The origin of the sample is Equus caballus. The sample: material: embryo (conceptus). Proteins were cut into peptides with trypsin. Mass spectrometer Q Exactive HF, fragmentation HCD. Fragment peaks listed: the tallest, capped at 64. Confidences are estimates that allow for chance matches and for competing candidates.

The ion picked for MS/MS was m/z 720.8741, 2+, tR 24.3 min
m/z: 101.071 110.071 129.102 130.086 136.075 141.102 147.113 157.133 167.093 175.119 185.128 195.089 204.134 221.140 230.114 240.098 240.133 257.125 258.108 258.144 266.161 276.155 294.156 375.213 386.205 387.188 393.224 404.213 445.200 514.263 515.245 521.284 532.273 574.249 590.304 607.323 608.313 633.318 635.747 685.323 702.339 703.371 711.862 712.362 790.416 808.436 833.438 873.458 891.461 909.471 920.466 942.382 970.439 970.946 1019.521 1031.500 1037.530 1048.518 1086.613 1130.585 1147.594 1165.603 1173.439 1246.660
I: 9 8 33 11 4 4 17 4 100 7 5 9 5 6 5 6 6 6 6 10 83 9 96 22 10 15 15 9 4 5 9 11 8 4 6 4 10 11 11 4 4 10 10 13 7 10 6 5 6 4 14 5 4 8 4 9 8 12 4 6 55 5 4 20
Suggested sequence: H(cam)VVQSLSTQQEK [0.80]; or (cam)-HVVQSLSTQQEK [0.10]
The doubt is over which residue is modified.
Observed mass: 1439.734 Da
Explained peaks under the best match: 101.071 = immonium Q, 110.071 = immonium H, 129.102 = y1-H2O, 130.086 = y1-NH3, 147.113 = y1, 167.093 = a1, 230.114 = internal TQ, 240.098 = internal QE-H2O, 257.125 = internal QQ, 258.108 = internal QE, 258.144 = y2-H2O, 266.161 = a2, 276.155 = y2, 294.156 = b2, 375.213 = b3-H2O, 386.205 = y3-H2O, 387.188 = y3-NH3, 393.224 = b3, 404.213 = y3, 445.200 = internal STQQ, 514.263 = y4-H2O, 515.245 = y4-NH3, 521.284 = b4, 532.273 = y4, 590.304 = b5-H2O, 608.313 = b5, 633.318 = y5, 702.339 = y6-H2O, 711.862 = parent-H2O++, 712.362 = parent-NH3++, 790.416 = b7-H2O, 808.436 = b7, 833.438 = y7, 891.461 = b8-H2O, 909.471 = b8, 920.466 = y8, 1019.521 = b9-H2O, 1031.500 = y9-NH3, 1037.530 = b9, 1048.518 = y9, 1147.594 = y10, 1165.603 = b10, 1246.660 = y11